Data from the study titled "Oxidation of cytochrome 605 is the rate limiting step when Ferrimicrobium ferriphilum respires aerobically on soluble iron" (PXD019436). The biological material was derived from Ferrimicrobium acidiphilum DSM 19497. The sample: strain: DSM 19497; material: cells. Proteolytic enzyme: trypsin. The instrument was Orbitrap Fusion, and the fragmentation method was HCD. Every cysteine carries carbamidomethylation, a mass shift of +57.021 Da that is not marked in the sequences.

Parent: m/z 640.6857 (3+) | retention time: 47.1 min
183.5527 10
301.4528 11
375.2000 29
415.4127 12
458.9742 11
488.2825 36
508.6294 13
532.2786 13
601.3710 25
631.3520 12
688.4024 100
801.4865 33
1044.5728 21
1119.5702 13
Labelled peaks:
375.2000: y(3) +AER
488.2825: y(4) +L
601.3710: y(5) +L
688.4024: y(6) +S
801.4865: y(7) +L
1044.5728: y(9) +DQ
1119.5702: b(10)
532.2786: b(5)-H2O
631.3520: b(6)-H2O
Proposed sequence: VSYTVVNLDQLSLLAER
Confidence: fairly confident
Modified residues: none; Calculated monoisotopic mass: 1919.0364 Da; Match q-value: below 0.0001; Order not shown by the fragments: V1-L8, D9-Q10, A15-R17